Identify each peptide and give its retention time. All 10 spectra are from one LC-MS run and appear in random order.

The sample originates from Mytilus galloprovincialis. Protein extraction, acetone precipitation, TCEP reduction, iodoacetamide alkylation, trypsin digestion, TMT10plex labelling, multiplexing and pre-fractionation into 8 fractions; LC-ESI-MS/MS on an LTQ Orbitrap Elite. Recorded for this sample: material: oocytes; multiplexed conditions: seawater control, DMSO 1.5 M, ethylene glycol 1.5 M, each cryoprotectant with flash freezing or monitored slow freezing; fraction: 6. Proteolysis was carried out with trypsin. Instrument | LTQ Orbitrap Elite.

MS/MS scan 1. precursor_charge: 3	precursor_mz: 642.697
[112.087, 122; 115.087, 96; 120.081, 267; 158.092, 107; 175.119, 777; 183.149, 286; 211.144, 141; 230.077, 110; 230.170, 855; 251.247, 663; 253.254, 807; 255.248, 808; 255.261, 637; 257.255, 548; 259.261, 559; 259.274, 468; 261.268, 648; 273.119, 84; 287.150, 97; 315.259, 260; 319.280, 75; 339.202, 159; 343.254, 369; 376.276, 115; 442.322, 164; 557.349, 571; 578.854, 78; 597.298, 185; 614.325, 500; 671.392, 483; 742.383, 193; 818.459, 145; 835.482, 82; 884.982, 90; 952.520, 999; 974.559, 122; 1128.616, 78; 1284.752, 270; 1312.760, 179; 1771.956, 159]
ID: [+229.1629]-LVDNFRPIQPLNDR
Probability correct: 99%
Peak labels:
112.087 → imm(R-NH3)
120.081 → imm(F)
158.092 → y1-NH3
175.119 → y1
183.149 → PI-CO internal
211.144 → PI internal
230.077 → DN internal
230.170 → intact tag
273.119 → y2-NH3
315.259 → a1
339.202 → PIQ internal
343.254 → b1
442.322 → b2
557.349 → b3
597.298 → y5-NH3
614.325 → y5
671.392 → b4
742.383 → y6
818.459 → b5
952.520 → y8
974.559 → b6
1312.760 → b9
Recorded at 117.9 min

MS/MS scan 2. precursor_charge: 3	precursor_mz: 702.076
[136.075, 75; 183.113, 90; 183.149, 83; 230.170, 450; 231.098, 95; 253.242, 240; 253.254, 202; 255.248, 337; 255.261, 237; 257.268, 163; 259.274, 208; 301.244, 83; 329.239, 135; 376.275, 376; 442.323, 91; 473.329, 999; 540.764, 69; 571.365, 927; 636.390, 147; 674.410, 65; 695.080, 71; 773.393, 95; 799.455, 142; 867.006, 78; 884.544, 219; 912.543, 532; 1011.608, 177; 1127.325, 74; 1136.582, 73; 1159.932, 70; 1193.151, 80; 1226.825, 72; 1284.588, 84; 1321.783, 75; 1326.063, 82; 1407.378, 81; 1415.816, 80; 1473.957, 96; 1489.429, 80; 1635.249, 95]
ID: [+229.1629]-VLEMPIVVTEQYPK[+229.1629]
Probability correct: 99%
Peak labels:
136.075 → imm(Y)
230.170 → intact tag
231.098 → TE internal
301.244 → a1
329.239 → b1
376.275 → y1
442.323 → b2
473.329 → y2
571.365 → b3
636.390 → y3
799.455 → b5
884.544 → a6
912.543 → b6
1011.608 → b7
Recorded at 160.8 min

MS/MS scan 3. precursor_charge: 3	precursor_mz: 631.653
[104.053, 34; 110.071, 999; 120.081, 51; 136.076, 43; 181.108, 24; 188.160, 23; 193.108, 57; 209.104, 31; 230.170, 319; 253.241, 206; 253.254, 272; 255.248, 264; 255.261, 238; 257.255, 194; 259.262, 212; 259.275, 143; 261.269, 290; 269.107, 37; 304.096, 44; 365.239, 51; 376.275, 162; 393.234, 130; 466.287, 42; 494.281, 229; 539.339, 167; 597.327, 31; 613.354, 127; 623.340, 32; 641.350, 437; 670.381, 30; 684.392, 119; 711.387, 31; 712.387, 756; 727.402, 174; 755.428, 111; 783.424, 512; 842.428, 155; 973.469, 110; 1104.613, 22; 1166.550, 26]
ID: [+229.1629]-YTFAAHMDGMYK[+229.1629]
Probability correct: 99%
Peak labels:
104.053 → imm(M)
110.071 → imm(H)
120.081 → imm(F)
136.076 → imm(Y)
181.108 → AH-CO internal
209.104 → AH internal
230.170 → intact tag
269.107 → HM internal
304.096 → MDG internal
365.239 → a1
376.275 → y1
393.234 → b1
466.287 → a2
494.281 → b2
539.339 → y2
613.354 → a3
623.340 → b3-H2O
641.350 → b3
670.381 → y3
684.392 → a4
712.387 → b4
727.402 → y4
755.428 → a5
783.424 → b5
842.428 → y5
973.469 → y6
1166.550 → b8
Recorded at 112.6 min

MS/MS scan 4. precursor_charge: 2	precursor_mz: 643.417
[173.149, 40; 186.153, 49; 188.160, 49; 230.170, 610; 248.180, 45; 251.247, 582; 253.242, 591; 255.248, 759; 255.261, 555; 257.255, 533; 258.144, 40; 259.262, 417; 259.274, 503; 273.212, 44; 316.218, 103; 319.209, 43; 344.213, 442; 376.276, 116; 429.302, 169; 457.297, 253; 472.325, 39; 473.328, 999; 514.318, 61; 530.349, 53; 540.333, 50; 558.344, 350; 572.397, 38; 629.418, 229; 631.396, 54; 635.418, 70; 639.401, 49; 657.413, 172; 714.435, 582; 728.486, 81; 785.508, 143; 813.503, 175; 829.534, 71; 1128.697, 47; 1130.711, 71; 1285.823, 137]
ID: [+229.1629]-NLTVGVPK[+229.1629]
Probability correct: 99%
Peak labels:
230.170 → intact tag
258.144 → TVG internal
316.218 → a1
344.213 → b1
376.276 → y1
429.302 → a2
457.297 → b2
473.328 → y2
530.349 → a3
540.333 → b3-H2O
558.344 → b3
572.397 → y3
629.418 → y4
639.401 → b4-H2O
657.413 → b4
714.435 → b5
728.486 → y5
785.508 → a6
813.503 → b6
829.534 → y6
1285.823 → prec
Recorded at 101.0 min

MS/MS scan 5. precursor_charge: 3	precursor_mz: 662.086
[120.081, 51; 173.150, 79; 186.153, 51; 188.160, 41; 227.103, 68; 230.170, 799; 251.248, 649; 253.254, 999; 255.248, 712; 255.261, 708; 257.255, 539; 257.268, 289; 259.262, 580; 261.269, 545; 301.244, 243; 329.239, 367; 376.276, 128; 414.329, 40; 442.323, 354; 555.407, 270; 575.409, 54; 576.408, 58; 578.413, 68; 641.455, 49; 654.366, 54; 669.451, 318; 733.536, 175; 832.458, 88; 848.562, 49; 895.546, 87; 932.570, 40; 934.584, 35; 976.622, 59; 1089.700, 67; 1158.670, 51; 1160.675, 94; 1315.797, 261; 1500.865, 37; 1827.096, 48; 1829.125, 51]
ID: [+229.1629]-VLLNPEIQDK[+229.1629]K[+229.1629]
Probability correct: 99%
Peak labels:
230.170 → intact tag
301.244 → a1
329.239 → b1
376.276 → y1
414.329 → a2
442.323 → b2
555.407 → b3
641.455 → a4
669.451 → b4
733.536 → y2
848.562 → y3
895.546 → b6
976.622 → y4
1089.700 → y5
1315.797 → y7
Recorded at 109.2 min

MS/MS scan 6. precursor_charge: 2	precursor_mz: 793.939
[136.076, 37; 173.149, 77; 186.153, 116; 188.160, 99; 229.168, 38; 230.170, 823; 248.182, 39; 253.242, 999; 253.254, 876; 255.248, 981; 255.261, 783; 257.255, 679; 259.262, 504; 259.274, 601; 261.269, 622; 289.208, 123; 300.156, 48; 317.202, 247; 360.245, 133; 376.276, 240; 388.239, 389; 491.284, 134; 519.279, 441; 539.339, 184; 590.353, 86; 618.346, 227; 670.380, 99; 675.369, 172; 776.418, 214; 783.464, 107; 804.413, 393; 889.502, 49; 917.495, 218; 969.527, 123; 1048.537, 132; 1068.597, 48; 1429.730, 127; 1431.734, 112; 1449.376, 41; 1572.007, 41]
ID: [+229.1629]-SAMVGELMYK[+229.1629]
Probability correct: 99%
Peak labels:
136.076 → imm(Y)
230.170 → intact tag
289.208 → a1
300.156 → GEL internal
317.202 → b1
360.245 → a2
376.276 → y1
388.239 → b2
491.284 → a3
519.279 → b3
539.339 → y2
590.353 → a4
618.346 → b4
670.380 → y3
675.369 → b5
776.418 → a6
783.464 → y4
804.413 → b6
889.502 → a7
917.495 → b7
969.527 → y6
1048.537 → b8
1068.597 → y7
Recorded at 127.6 min

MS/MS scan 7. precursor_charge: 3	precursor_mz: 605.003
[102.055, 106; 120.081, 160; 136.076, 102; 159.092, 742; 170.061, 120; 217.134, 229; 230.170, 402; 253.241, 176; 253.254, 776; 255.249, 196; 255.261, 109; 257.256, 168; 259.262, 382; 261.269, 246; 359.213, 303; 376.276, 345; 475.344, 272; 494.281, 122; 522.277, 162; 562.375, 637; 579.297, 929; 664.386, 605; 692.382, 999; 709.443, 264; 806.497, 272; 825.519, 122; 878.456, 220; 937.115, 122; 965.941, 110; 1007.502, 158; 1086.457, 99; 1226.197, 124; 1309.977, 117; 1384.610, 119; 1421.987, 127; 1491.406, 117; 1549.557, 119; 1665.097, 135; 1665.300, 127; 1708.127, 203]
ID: [+229.1629]-EYGIWEPFSVK[+229.1629]
Probability correct: 99%
Peak labels:
102.055 → imm(E)
120.081 → imm(F)
136.076 → imm(Y)
159.092 → imm(W)
230.170 → intact tag
359.213 → b1
376.276 → y1
475.344 → y2
494.281 → a2
522.277 → b2
562.375 → y3
579.297 → b3
664.386 → a4
692.382 → b4
709.443 → y4
806.497 → y5
878.456 → b5
1007.502 → b6
Recorded at 159.7 min

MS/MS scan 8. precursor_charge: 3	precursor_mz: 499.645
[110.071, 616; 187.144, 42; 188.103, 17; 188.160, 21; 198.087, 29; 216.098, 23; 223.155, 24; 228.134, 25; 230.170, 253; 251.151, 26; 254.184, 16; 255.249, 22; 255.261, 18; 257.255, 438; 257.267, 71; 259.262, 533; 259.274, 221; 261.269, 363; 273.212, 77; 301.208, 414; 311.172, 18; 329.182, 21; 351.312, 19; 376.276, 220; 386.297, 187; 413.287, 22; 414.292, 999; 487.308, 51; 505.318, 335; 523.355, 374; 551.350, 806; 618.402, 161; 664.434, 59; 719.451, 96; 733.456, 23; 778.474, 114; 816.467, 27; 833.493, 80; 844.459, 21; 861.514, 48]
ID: [+229.1629]-ALHLNTLEK[+229.1629]
Probability correct: 99%
Peak labels:
110.071 → imm(H)
188.103 → NT-CO internal
198.087 → NT-H2O internal
216.098 → NT internal
223.155 → LH-CO internal
228.134 → LN internal
230.170 → intact tag
251.151 → LH internal
273.212 → a1
301.208 → b1
311.172 → LNT-H2O internal
329.182 → LNT internal
376.276 → y1
386.297 → a2
414.292 → b2
487.308 → y2-H2O
505.318 → y2
523.355 → a3
551.350 → b3
618.402 → y3
664.434 → b4
719.451 → y4
778.474 → b5
816.467 → y5-NH3
833.493 → y5
861.514 → b6-H2O
Recorded at 93.6 min

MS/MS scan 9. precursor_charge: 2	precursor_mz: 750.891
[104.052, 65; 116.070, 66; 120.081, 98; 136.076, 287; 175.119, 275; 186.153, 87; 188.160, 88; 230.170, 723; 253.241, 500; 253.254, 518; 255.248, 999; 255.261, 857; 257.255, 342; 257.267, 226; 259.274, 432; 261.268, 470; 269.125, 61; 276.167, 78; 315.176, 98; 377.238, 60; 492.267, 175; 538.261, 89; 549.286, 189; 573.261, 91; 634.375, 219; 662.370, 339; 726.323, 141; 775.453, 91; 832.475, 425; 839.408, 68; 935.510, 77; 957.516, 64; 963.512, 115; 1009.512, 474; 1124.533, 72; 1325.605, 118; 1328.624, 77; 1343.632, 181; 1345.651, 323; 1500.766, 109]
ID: [+229.1629]-FDGILGMAYER
Probability correct: 99%
Peak labels:
104.052 → imm(M)
120.081 → imm(F)
136.076 → imm(Y)
175.119 → y1
230.170 → intact tag
377.238 → b1
492.267 → b2
538.261 → y4
549.286 → b3
634.375 → a4
662.370 → b4
726.323 → y6
775.453 → b5
832.475 → b6
839.408 → y7
963.512 → b7
1009.512 → y9
1124.533 → y10
1500.766 → prec
Recorded at 153.0 min

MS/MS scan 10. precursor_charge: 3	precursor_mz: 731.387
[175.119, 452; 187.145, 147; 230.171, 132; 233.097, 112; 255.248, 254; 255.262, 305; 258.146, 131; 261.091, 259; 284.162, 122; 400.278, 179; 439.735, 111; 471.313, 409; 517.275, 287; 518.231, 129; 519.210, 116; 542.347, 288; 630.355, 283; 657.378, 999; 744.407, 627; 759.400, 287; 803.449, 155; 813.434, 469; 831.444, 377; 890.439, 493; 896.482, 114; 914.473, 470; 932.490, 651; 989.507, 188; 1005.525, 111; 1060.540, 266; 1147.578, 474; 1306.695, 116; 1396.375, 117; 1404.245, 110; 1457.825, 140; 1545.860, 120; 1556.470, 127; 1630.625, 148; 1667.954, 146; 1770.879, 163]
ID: [+229.1629]-GLAADSSTISAVMELAVGDR
Probability correct: 99%
Peak labels:
175.119 → y1
230.171 → intact tag
233.097 → ME-CO internal
258.146 → SAV internal
261.091 → ME internal
400.278 → b2
471.313 → b3
517.275 → y5
542.347 → b4
630.355 → y6
657.378 → b5
744.407 → b6
759.400 → y7
803.449 → a7
813.434 → b7-H2O
831.444 → b7
890.439 → y8
914.473 → b8-H2O
932.490 → b8
989.507 → y9
1060.540 → y10
1147.578 → y11
Recorded at 187.7 min